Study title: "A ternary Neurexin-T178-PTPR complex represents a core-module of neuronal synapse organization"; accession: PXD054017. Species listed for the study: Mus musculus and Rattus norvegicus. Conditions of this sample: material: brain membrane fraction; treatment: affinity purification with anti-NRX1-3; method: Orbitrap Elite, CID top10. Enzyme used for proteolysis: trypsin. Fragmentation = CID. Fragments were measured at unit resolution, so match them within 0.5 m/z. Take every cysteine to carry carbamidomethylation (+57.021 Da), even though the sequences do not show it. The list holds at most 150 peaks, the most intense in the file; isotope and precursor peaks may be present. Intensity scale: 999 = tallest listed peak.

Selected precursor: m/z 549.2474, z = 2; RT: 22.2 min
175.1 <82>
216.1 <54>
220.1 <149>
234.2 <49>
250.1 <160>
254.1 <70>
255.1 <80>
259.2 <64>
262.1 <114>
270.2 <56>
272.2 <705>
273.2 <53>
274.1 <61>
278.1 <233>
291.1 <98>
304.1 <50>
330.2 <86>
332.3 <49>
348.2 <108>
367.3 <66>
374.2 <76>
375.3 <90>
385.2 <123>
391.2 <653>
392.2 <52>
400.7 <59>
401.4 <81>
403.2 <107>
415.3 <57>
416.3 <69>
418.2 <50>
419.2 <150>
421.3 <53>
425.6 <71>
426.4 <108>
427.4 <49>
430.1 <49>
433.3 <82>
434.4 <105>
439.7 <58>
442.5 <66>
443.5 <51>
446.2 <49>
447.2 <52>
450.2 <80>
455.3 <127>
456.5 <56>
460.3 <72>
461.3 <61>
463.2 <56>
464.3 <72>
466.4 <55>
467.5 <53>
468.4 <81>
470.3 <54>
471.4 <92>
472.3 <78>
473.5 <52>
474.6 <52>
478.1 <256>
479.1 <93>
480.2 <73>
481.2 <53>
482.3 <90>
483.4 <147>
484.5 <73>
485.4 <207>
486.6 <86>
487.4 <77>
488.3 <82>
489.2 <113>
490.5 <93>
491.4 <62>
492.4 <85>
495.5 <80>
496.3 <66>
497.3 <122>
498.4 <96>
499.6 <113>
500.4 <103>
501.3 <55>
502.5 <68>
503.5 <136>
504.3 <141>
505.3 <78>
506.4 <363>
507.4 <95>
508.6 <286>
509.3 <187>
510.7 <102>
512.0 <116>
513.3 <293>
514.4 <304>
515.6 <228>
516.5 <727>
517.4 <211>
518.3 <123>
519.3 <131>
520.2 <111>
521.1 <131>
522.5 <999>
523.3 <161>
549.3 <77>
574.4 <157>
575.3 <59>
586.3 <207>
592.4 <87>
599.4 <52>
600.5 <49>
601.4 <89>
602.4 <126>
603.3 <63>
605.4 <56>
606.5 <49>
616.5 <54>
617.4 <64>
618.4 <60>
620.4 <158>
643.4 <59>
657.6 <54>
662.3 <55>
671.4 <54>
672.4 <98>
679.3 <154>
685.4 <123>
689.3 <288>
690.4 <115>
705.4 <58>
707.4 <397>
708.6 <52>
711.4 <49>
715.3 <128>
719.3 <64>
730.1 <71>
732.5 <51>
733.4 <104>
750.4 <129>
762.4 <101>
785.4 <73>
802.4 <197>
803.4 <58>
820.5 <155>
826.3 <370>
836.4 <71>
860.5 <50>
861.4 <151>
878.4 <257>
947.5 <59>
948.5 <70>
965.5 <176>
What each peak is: 220.1 y(2), 348.2 y(3), 419.2 y(4), 506.4 y(5), 620.4 y(6), 707.4 y(7), 820.5 y(8), 278.1 b(2), 391.2 b(3), 478.1 b(4), 592.4 b(5), 679.3 b(6), 750.4 b(7), 878.4 b(8), 965.5 b(9), 330.2 y(3)-H2O, 374.2 b(3)-NH3, 460.3 b(4)-H2O, 574.4 b(5)-H2O, 662.3 b(6)-NH3, 733.4 b(7)-NH3, 860.5 b(8)-H2O, 861.4 b(8)-NH3, 947.5 b(9)-H2O, 948.5 b(9)-NH3, 250.1 a(2), 450.2 a(4), 392.2 b(3) M+1, 479.1 b(4) M+1, 507.4 y(5) M+1
Match: NYISNSAQSN (confidence 99%)
Formula: C44H68N14O19; Calculated monoisotopic mass: 1096.4785 Da; Mass error: +1.6 ppm; Bond coverage: 8 of 9; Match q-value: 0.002; Measured neutral mass: 1096.480 Da; Cleavage: one end was not made by the enzyme; Order taken from the database: N1-Y2